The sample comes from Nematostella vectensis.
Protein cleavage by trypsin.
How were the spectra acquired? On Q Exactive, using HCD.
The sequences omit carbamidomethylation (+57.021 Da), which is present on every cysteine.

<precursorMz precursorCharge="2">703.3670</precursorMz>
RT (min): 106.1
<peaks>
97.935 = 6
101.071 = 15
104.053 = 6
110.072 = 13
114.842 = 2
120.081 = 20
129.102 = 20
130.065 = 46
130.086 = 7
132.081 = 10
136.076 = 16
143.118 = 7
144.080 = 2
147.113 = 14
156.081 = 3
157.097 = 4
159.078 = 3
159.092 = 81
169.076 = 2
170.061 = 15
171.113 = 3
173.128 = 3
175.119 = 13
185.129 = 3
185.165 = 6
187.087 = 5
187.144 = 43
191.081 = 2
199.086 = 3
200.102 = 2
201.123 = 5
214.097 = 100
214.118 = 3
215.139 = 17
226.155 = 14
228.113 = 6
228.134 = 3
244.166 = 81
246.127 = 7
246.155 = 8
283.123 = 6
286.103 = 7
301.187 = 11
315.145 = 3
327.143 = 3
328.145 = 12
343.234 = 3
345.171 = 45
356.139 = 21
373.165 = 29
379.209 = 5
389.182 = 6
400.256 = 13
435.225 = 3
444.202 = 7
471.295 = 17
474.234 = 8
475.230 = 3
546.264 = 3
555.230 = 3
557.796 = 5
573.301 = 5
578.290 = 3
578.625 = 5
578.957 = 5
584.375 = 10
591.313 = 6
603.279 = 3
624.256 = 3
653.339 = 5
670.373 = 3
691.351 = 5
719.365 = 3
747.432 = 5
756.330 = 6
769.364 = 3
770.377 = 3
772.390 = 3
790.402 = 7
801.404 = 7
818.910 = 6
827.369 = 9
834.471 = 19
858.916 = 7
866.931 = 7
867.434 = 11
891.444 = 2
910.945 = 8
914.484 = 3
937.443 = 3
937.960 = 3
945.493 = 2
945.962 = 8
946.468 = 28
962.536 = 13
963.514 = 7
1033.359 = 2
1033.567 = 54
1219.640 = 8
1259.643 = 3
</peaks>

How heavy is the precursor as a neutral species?
Computed: 1404.719 Da. Method: (m/z − 1.00728) × 2.

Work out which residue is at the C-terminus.
The residue is lysine (K).

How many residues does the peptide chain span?
It contains 12 residues.

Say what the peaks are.
- y1 +K, 147.113
- y2 +P, 244.166
- y3 +V, 343.234
- y4 +G, 400.256
- y5 +A, 471.295
- y6 +L, 584.375
- y7 +Y, 747.432
- y8 +S, 834.471
- y9 +Q, 962.536
- y10 +A, 1033.567
- y11 +W, 1219.640
- b2 +WW, 373.165
- b3 +A, 444.202
- y1-H2O, 129.102
- y1-NH3, 130.086
- y2-H2O, 226.155
- b4-NH3, 555.230
- a2, 345.171
- int AGV, 228.134
- int SYLA, 435.225
- imm. Q, 101.071
- imm. Y, 136.076
- imm. W, 159.092

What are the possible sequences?
WWAQSYLAGVPK
How sure: 0.99
Lower-ranked matches: none close